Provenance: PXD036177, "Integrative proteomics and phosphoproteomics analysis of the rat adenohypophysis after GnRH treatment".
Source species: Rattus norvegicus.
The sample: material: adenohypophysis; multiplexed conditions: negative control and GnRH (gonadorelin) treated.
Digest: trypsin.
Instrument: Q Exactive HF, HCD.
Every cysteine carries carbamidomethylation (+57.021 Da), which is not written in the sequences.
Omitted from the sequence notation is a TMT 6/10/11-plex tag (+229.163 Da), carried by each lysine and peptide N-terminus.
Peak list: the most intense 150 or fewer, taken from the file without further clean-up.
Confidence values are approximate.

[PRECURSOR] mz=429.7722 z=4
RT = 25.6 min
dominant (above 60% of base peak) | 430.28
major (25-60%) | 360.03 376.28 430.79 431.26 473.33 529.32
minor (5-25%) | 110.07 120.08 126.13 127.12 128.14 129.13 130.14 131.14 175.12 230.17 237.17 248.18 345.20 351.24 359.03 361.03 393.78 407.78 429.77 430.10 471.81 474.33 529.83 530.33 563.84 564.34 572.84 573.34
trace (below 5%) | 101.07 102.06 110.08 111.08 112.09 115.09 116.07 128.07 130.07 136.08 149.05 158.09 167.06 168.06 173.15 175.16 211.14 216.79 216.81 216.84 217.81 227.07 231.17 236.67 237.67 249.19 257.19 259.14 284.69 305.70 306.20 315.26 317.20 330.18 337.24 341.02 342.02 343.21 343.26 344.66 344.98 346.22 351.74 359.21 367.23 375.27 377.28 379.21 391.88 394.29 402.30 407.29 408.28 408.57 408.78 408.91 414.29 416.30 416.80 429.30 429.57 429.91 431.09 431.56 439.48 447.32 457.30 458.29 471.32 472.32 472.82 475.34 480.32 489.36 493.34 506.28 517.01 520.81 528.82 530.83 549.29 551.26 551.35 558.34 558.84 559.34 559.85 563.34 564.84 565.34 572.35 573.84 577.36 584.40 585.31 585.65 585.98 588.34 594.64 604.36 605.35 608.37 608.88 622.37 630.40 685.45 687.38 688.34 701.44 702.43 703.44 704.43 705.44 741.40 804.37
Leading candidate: KNIQDSVPK, 99%
Calculated monoisotopic mass: 1715.0550 Da | Bond coverage: 7 of 8 | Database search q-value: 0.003 | Taxon: Rattus norvegicus | Observed mass: 1715.060 Da | Order taken from the database: K1-N2
Fragment ions:
101.07	immonium Q
126.13	reporter
127.12	reporter
128.14	reporter
129.13	reporter
130.14	reporter
131.14	reporter
230.17	cleaved tag
231.17	cleaved tag M+1
237.17	y2^2
237.67	y2^2 M+1
351.24	b2^2
351.74	b2^2 M+1
376.28	y1
377.28	y1 M+1
407.78	b3^2
408.28	b3^2 M+1
408.78	b3^2 M+2
429.77	precursor^4
471.81	b4^2
472.32	b4^2 M+1
472.82	b4^2 M+2
473.33	y2
474.33	y2 M+1
475.34	y2 M+2
520.81	b5-NH3^2
529.32	b5^2
529.83	b5^2 M+1
530.33	b5^2 M+2
530.83	b5^2 M+3
563.84	b6-H2O^2
564.34	b6-H2O^2 M+1
564.84	b6-H2O^2 M+2
565.34	b6-H2O^2 M+3
572.84	b6^2
573.34	b6^2 M+1
573.84	b6^2 M+2
622.37	b7^2